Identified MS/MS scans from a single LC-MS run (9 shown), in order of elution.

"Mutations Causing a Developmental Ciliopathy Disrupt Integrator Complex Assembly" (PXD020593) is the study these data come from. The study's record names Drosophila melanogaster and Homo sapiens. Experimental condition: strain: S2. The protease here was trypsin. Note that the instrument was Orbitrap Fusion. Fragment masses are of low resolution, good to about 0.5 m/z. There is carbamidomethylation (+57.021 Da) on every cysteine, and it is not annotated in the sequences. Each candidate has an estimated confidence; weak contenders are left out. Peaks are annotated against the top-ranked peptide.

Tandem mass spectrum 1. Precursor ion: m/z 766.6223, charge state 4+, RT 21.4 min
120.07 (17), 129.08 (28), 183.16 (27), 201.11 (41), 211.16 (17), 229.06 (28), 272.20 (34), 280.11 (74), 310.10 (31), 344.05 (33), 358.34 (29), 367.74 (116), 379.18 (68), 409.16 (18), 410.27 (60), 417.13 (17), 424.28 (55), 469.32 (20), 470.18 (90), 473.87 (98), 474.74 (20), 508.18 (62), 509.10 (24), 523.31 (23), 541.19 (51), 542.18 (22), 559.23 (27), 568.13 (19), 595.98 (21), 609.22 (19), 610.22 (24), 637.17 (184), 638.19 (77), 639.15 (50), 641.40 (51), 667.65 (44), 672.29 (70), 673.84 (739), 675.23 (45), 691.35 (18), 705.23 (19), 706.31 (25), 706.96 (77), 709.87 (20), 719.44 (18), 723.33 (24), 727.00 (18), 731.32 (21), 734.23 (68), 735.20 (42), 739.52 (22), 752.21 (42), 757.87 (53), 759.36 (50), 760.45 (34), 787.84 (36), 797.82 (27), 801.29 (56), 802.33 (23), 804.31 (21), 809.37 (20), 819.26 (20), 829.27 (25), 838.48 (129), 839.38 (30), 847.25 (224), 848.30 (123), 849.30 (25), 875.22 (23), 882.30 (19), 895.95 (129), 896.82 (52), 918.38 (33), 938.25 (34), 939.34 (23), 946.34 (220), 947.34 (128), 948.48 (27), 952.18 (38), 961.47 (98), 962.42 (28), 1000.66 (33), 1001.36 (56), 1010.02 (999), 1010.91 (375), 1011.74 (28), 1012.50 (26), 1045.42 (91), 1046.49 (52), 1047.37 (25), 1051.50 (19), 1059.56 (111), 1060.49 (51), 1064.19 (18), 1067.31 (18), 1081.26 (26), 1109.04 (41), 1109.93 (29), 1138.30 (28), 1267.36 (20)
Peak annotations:
272.20 → y2 +PR
470.18 → y4 +PT
541.19 → y5 +A
672.29 → y6 +M
801.29 → y7 +E
787.84 → y14²⁺
838.48 → y15²⁺ +T
961.47 → y17²⁺ +MD
1010.02 → y18²⁺ +P
673.84 → y18³⁺
1059.56 → y19²⁺ +V
1109.04 → y20²⁺ +V
280.11 → b3 +AAH
379.18 → b4 +V
508.18 → b5 +E
637.17 → b6 +E
734.23 → b7 +P
367.74 → b7²⁺
847.25 → b8 +I
946.34 → b9 +V
473.87 → b9²⁺
1045.42 → b10 +V
895.95 → y16²⁺ or y24³⁺
509.10 → b5 isotope
542.18 → y5 isotope
638.19 → b6 isotope
735.20 → b7 isotope
802.33 → y7 isotope
848.30 → b8 isotope
947.34 → b9 isotope
1046.49 → b10 isotope
Possible peptides:
#1 AAHVEEPIVVPMDTGHLEAEHEMAPTPR [99%]
Mods: none
Backbone bonds with an ion: 16 of 27
Protein match: Protein male-specific lethal-3 (msl-3, P50536)

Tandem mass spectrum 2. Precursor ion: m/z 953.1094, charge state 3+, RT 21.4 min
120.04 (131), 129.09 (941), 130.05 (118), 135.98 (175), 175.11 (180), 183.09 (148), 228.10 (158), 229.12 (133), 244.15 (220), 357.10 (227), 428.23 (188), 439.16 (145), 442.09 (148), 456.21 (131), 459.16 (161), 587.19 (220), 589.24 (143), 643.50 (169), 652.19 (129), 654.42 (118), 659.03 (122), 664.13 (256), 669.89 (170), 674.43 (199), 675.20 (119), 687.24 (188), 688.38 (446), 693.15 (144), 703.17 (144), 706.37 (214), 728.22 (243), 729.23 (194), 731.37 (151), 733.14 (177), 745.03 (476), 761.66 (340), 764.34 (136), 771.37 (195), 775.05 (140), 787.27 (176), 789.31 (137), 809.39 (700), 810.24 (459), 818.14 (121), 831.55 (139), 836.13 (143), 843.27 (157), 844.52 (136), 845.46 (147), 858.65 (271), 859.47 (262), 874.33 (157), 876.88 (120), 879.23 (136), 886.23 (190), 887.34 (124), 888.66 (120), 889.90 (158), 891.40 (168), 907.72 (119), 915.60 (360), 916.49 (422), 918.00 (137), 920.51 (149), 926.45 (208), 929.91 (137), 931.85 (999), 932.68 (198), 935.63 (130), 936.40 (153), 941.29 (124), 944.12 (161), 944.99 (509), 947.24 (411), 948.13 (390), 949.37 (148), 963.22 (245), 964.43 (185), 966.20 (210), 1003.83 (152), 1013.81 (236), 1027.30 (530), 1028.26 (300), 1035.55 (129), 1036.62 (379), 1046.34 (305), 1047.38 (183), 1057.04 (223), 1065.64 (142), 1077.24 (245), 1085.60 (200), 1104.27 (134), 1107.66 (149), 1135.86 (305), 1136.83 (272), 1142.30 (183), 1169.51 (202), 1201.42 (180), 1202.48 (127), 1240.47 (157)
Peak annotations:
175.11 → y1 +R
728.22 → y6
843.27 → y7 +D
1027.30 → y9 +PS
1240.47 → y11 +VN
1085.60 → y19²⁺
1135.86 → y20²⁺ +T
1201.42 → y21²⁺ +M
228.10 → b2 +KV
357.10 → b3 +E
456.21 → b4 +V
587.19 → b5 +M
787.27 → b7 +TV
874.33 → b8 +S
745.03 → b13²⁺
809.39 → b14²⁺ +E
915.60 → b16²⁺ +VN
1065.64 → b19²⁺ +PSD
439.16 → b4-NH3
688.38 → b6 or b12²⁺
947.24 → precursor-H2O³⁺
135.98 → Imm-Y
1028.26 → y9 isotope
Possible peptides:
#1 KVEVMTVSSNYHLEVNPSDAGM(+15.99)YDR [99%]
Mods: oxidation on M22
Backbone bonds with an ion: 13 of 24
Protein match: Replication factor C subunit 3 (RfC38, Q7KLW6)

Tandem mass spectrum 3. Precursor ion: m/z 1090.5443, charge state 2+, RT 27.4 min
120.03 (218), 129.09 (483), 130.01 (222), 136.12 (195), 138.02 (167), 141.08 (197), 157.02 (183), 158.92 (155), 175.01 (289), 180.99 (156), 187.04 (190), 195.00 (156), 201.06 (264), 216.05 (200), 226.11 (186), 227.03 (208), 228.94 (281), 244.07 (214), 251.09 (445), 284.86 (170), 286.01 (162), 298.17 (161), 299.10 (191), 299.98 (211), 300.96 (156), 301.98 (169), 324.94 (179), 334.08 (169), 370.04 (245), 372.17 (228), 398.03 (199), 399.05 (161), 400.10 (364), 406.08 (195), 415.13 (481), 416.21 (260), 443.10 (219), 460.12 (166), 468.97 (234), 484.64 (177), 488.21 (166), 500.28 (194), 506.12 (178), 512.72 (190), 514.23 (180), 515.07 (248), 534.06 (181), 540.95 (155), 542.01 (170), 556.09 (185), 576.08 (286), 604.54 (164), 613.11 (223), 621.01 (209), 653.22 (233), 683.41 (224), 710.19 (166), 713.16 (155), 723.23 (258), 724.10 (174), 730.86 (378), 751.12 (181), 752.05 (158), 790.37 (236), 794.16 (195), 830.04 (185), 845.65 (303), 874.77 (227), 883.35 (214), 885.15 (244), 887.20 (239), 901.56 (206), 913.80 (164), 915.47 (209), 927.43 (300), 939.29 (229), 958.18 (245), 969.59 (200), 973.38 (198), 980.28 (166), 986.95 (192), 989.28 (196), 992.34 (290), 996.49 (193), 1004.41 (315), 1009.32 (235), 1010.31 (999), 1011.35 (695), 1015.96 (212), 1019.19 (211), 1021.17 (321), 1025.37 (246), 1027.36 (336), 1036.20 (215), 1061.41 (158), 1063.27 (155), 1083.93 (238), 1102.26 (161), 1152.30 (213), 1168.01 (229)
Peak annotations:
400.10 → y4
515.07 → y5 +D
723.23 → y7 +AH
794.16 → y8 +A
1021.17 → y10 +QV
1152.30 → y11 +M
299.98 → b2 +LW
415.13 → b3 +D
129.09 → y1-H2O
1010.31 → b9-H2O
158.92 → Imm-W
1011.35 → b9-H2O isotope
Possible peptides:
#1 LWDLASDQVMQVAAHDGPVK [90%]
Mods: none
Backbone bonds with an ion: 8 of 19
Protein match: Protein Rae1 (Rae1, Q9W2E7)

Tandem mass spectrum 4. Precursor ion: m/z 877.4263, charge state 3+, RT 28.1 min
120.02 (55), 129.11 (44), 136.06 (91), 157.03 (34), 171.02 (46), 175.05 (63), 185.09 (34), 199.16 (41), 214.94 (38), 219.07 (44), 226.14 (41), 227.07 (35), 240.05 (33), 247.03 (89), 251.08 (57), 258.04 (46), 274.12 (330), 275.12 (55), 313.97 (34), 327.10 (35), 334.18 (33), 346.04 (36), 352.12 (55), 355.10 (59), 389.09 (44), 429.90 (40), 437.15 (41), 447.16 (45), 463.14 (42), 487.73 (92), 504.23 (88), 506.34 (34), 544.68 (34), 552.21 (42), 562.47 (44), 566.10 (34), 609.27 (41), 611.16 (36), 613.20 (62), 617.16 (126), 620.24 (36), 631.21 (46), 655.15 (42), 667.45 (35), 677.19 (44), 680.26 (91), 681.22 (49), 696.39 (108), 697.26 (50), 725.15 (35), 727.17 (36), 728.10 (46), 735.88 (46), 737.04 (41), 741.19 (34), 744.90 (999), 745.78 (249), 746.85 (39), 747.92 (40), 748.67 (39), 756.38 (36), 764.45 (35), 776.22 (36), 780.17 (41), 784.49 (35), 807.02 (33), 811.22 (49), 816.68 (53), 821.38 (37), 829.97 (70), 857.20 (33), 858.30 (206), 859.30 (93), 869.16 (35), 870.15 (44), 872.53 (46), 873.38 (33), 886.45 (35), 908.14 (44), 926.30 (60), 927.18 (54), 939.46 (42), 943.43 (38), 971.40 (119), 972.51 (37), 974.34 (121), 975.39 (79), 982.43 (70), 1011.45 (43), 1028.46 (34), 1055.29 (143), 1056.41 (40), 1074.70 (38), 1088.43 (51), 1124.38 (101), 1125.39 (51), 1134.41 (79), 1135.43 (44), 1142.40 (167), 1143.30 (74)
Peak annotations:
175.05 → y1 +R
274.12 → y2 +V
389.09 → y3 +D
504.23 → y4 +D
617.16 → y5 +I
858.30 → y7 +LQ
971.40 → y8 +I
1134.41 → y9 +Y
696.39 → y11²⁺ +PC
744.90 → y12²⁺ +P
251.08 → b2 +LH
352.12 → b3 +T
552.21 → b5 +IS
609.27 → b6 +G
680.26 → b7 +A
811.22 → b8 +M
926.30 → b9 +D
1055.29 → b10 +E
1142.40 → b11 +S
1124.38 → b11-H2O
136.06 → Imm-Y
681.22 → b7 isotope
859.30 → y7 isotope
972.51 → y8 isotope
1056.41 → b10 isotope
1125.39 → b11-H2O isotope
1135.43 → y9 isotope
1143.30 → b11 isotope
Possible peptides:
#1 LHTISGAMDESPPCYILQIDDVR [99%]
Mods: only the fixed ones
Backbone bonds with an ion: 18 of 22
Protein match: Probable cleavage and polyadenylation specificity factor subunit 2 (Cpsf100, Q9V3D6)

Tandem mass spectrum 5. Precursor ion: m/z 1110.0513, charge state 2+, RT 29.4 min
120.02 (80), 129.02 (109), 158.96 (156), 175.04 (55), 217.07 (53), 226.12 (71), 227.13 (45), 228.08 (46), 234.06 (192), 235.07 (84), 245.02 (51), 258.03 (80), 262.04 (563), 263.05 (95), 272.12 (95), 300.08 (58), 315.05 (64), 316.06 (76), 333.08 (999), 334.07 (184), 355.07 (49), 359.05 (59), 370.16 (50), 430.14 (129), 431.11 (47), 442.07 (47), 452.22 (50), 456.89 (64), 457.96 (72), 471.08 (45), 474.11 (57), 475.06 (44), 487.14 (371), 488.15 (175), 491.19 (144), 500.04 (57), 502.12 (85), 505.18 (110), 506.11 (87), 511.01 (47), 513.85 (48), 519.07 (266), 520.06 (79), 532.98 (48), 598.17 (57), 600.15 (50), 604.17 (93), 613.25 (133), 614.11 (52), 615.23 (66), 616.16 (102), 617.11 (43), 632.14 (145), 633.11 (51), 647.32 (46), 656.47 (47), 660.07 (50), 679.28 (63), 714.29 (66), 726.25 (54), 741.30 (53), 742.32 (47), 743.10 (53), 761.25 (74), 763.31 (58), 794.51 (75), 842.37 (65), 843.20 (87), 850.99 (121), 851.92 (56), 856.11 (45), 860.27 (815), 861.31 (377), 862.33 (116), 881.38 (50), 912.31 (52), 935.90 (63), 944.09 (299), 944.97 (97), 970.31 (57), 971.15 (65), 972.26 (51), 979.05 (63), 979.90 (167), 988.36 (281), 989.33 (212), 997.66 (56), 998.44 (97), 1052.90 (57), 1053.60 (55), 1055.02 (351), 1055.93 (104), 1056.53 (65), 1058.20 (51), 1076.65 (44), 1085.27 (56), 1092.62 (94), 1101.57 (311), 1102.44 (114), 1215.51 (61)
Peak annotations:
430.14 → y3 +PWK
487.14 → y4 +G
616.16 → y5 +E
763.31 → y6 +F
860.27 → y7 +P
988.36 → y8 +K
1215.51 → y10 +NI
850.99 → y14²⁺
979.90 → y16²⁺ +AW
1052.90 → y17²⁺ +F
262.04 → b2 +NF
519.07 → b4 +AW
632.14 → b5 +I
761.25 → b6 +E
129.02 → y1-H2O
598.17 → y5-H2O
843.20 → y7-NH3
245.02 → b2-NH3
502.12 → b4-NH3
615.23 → b5-NH3
234.06 → a2
491.19 → a4
604.17 → a5
333.08 → y2 or b3
944.09 → y15²⁺ or b16²⁺
120.02 → Imm-F
158.96 → Imm-W
431.11 → y3 isotope
520.06 → b4 isotope
617.11 → y5 isotope
633.11 → b5 isotope
861.31 → y7 isotope
989.33 → y8 isotope
Possible peptides:
#1 NFAWIEENNIKPFEGPWK [99%]
Mods: none
Backbone bonds with an ion: 12 of 17
Protein match: Cytokine-like nuclear factor N-PAC (Ndf, Q8T079)

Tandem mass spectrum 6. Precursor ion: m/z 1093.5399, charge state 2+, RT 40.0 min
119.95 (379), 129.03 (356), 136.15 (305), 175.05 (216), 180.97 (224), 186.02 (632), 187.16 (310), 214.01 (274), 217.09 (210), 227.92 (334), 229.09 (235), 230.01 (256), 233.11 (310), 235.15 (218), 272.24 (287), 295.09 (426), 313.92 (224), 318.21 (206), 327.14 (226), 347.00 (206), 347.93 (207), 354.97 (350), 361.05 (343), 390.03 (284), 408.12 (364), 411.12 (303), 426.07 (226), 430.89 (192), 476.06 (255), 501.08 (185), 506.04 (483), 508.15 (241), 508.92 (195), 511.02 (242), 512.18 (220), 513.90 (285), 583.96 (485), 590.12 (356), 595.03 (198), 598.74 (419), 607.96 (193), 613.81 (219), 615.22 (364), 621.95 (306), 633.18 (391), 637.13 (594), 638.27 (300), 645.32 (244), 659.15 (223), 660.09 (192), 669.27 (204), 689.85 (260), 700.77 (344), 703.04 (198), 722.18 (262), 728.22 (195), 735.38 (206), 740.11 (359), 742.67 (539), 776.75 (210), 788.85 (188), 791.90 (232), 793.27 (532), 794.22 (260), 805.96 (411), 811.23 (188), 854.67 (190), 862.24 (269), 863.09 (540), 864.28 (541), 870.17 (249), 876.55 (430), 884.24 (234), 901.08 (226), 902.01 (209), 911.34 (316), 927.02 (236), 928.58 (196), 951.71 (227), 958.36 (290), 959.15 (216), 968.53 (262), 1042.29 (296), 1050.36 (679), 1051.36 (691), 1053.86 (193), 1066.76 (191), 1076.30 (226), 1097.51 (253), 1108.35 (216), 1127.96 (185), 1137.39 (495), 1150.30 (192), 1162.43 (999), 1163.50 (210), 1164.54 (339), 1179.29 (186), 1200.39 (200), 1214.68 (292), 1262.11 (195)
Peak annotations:
175.05 → y1 +R
506.04 → y4 +PSF
637.13 → y5 +M
793.27 → y7 +GV
864.28 → y8 +A
1050.36 → y9 +W
1163.50 → y10 +I
214.01 → b2 +NV
361.05 → b3 +F
476.06 → b4 +D
186.02 → a2
119.95 → Imm-F
638.27 → y5 isotope
794.22 → y7 isotope
Possible peptides:
#1 NVFDPYSSLIWAGVMPSFR [99%]
Mods: none
Backbone bonds with an ion: 10 of 18
Protein match: Septin-interacting protein 1 (sip1, Q9Y103)

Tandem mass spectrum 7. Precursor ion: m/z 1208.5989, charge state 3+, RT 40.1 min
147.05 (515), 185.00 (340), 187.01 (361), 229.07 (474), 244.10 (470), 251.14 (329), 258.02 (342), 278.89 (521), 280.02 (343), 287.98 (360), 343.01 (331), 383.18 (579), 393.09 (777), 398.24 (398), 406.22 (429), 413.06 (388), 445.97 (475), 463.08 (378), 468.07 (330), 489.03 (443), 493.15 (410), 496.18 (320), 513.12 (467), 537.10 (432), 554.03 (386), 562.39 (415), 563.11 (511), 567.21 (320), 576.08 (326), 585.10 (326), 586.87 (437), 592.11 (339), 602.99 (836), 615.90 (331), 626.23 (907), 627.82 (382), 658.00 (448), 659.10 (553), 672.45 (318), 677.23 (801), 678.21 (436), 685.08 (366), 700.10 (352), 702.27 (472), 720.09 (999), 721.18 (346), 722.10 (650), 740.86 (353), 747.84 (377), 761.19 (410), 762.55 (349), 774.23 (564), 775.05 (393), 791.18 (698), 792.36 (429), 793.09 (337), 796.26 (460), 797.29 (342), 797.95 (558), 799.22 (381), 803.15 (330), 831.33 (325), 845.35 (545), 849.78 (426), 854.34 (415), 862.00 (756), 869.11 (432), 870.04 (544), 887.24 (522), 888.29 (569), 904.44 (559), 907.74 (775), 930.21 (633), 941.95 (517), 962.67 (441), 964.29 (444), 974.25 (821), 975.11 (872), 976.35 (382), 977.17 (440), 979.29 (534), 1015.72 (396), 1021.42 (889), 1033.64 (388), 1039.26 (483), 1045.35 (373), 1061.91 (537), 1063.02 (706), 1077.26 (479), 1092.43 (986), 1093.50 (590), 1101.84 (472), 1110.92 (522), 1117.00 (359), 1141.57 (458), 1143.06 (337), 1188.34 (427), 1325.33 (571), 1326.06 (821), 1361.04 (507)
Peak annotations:
147.05 → y1 +K
563.11 → y5
677.23 → y6 +N
964.29 → y9 +ASE
1021.42 → y10 +G
1092.43 → y11 +A
1325.33 → y28²⁺
1361.04 → y29²⁺ +A
278.89 → b2 +DY
720.09 → b6
791.18 → b7 +A
678.21 → y6 isotope
721.18 → b6 isotope
792.36 → b7 isotope
1093.50 → y11 isotope
Possible peptides:
#1 DYLDNVAIAPPTIGAFLTGQGSGSDAAGASENGFVIK [90%]
Mods: none
Backbone bonds with an ion: 11 of 36
Protein match: Drosophila dodeca-satellite protein 1 (Dp1, Q9U982)

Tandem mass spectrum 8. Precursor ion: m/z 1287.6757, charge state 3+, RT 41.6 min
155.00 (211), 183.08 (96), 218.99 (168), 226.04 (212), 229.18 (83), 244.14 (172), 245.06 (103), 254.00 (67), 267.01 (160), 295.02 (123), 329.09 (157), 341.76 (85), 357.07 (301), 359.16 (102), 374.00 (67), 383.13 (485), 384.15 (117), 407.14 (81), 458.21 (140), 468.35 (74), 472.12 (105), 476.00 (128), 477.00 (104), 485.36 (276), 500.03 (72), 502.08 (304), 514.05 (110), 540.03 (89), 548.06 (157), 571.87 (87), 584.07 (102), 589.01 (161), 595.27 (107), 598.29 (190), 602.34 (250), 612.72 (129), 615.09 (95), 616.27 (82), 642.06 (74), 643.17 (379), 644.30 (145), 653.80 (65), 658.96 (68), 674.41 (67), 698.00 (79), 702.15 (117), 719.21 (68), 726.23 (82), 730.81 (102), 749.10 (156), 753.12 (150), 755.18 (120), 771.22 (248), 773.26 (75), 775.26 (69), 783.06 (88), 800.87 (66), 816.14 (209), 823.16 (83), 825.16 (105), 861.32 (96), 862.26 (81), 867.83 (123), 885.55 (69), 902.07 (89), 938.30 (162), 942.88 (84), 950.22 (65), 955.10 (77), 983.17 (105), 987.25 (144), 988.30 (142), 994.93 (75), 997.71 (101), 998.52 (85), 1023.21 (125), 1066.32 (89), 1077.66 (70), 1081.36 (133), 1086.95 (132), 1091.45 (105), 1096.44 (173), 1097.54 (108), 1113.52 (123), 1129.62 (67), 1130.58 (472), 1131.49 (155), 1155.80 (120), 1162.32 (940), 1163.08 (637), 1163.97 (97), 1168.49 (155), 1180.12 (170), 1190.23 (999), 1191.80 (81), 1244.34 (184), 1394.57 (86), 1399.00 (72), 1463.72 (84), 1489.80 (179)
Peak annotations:
357.07 → y3 +PLK
485.36 → y4 +K
598.29 → y5 +L
726.23 → y6 +Q
1096.44 → y9 +LQE
1394.57 → y12 +AQV
698.00 → y12²⁺
1113.52 → y19²⁺
1162.32 → y20²⁺ +P
775.26 → y20³⁺
1399.00 → y25²⁺
295.02 → b2 +YM
548.06 → b5 +PGV
1489.80 → y13-H2O
374.00 → b3-H2O
1168.49 → b22-H2O²⁺
267.01 → a2
1097.54 → y9 isotope
Possible peptides:
#1 YMPGVEFLGATDSAVPCAM(+15.99)LLNLAQVLQEQLKPLK [90%]
Mods: oxidation on M19
Backbone bonds with an ion: 11 of 34

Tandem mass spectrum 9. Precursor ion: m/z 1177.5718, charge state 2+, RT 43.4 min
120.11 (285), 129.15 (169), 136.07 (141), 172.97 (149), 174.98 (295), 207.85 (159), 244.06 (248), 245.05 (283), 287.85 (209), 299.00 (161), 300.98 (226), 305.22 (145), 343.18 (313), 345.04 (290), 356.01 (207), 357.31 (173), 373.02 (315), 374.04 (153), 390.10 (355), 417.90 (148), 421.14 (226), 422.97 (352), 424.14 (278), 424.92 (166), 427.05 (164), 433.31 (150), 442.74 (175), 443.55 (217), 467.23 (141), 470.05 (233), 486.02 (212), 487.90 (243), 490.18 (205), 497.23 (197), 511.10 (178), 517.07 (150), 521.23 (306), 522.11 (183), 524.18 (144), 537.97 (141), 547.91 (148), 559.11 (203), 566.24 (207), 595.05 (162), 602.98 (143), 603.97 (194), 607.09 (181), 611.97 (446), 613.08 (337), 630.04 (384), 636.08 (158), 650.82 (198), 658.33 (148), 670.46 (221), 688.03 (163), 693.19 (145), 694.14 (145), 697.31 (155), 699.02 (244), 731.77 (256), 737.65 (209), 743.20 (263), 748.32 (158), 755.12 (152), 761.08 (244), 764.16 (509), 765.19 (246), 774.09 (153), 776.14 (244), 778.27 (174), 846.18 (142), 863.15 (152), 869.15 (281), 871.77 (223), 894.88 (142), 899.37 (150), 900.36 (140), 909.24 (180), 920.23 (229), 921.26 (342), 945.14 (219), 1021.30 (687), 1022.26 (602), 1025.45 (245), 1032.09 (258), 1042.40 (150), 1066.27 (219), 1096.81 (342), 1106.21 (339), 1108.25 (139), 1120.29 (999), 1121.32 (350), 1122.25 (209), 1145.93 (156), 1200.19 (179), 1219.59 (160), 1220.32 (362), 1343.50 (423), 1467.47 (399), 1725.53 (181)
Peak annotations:
174.98 → y1 +R
764.16 → y6
920.23 → y8 +GV
1021.30 → y9 +T
1120.29 → y10 +V
1219.59 → y11 +V
1467.47 → y13 +TF
517.07 → b5
630.04 → b6 +L
774.09 → b8 +SG
846.18 → y7-NH3
699.02 → b7-H2O
869.15 → b9-H2O
863.15 → y7 or y16²⁺
765.19 → y6 isotope
1121.32 → y10 isotope
Possible peptides:
#1 GSPDCLSGLTFVVTGVLESMER [99%]
Mods: only the fixed ones
Backbone bonds with an ion: 10 of 21
Protein match: Replication factor C subunit 1 (Gnf1, P35600)